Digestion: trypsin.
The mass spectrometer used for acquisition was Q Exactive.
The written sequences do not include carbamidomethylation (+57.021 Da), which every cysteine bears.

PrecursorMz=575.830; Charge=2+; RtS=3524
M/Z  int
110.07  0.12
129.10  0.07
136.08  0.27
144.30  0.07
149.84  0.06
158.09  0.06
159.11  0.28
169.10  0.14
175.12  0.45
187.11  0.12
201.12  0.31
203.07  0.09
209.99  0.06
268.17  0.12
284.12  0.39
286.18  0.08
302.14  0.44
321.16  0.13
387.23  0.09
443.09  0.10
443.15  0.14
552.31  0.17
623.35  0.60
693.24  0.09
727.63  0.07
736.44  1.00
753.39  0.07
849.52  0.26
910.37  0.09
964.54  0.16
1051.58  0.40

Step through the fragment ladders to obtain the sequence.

From precursor m/z 575.830 and charge 2+, the neutral mass comes to 1149.645 Da.

y series, C-terminal residue first, counted from water plus a proton (19.018):
y1 175.12: +156.10 = R
y ion 552.31: +377.19 = a gap that this step does not resolve
y ion 623.35: +71.04 = A
y ion 736.44: +113.09 = L/I
y ion 849.52: +113.08 = L/I
y ion 964.54: +115.02 = D
y ion 1051.58: +87.04 = S
Remaining mass between the last y ion and MH+: 99.07 = V

The b-ion series, read from the N-terminus, with a start of 1.007 (one proton):
b2 187.11: +186.10 = a gap consistent with S + V
b3 302.14: +115.03 = D

Together the steps give VSDLLA[377.19]R, with each open stretch written as its mass. Each L may be isoleucine.

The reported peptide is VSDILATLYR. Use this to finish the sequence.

377.19 Da is TLY, whose residues add up to 377.195.
The whole peptide comes to 1149.639 Da, against 1149.645 measured.

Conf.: near certain, 99%
Labelled peaks: 175.12 (y1), 552.31 (y4), 623.35 (y5), 736.44 (y6), 849.52 (y7), 964.54 (y8), 1051.58 (y9), 187.11 (b2), 302.14 (b3), 158.09 (y1-NH3), 321.16 (y2-NH3), 169.10 (b2-H2O), 284.12 (b3-H2O), 159.11 (a2), 203.07 (int(SD)), 268.17 (int(LAT-H2O)), 286.18 (int(LAT)), 136.08 (imm. Y)